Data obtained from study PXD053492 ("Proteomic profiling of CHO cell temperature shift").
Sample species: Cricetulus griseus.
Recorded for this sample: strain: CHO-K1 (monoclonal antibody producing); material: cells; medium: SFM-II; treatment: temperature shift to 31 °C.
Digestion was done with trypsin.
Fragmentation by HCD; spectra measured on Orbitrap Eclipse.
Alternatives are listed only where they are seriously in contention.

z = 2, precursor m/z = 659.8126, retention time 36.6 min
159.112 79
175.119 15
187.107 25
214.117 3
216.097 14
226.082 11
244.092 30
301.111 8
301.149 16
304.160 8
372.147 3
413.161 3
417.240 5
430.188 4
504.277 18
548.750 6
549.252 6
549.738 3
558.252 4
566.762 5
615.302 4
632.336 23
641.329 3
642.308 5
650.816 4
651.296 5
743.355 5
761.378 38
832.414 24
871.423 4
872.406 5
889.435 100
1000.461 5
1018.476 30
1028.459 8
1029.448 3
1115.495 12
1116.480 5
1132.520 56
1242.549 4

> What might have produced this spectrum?
SVNEGAEQSLER - secure

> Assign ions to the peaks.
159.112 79 a2
175.119 15 y1
187.107 25 b2
214.117 3 int(VN)
216.097 14 int(QS)
226.082 11 int(NE-H2O)
244.092 30 int(NE)
301.111 8 int(NEG)
301.149 16 b3
304.160 8 y2
372.147 3 ?
413.161 3 b4-NH3
417.240 5 y3
430.188 4 b4
504.277 18 y4
548.750 6 ?
549.252 6 ?
549.738 3 ?
558.252 4 b6
566.762 5 y10²⁺
615.302 4 y5-NH3
632.336 23 y5
641.329 3 ?
642.308 5 ?
650.816 4 ?
651.296 5 p-NH3²⁺
743.355 5 ?
761.378 38 y6
832.414 24 y7
871.423 4 y8-H2O
872.406 5 y8-NH3
889.435 100 y8
1000.461 5 y9-H2O
1018.476 30 y9
1028.459 8 ?
1029.448 3 ?
1115.495 12 y10-NH3
1116.480 5 ?
1132.520 56 y10
1242.549 4 ?

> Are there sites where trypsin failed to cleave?
There are none.

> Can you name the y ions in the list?
y1, y2, y3, y4, y5, y6, y7, y8, y9 and y10.

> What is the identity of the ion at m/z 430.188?
m/z: 430.188 | Ion: b4 | Description: the first 4 residues (SVNE), charge 1+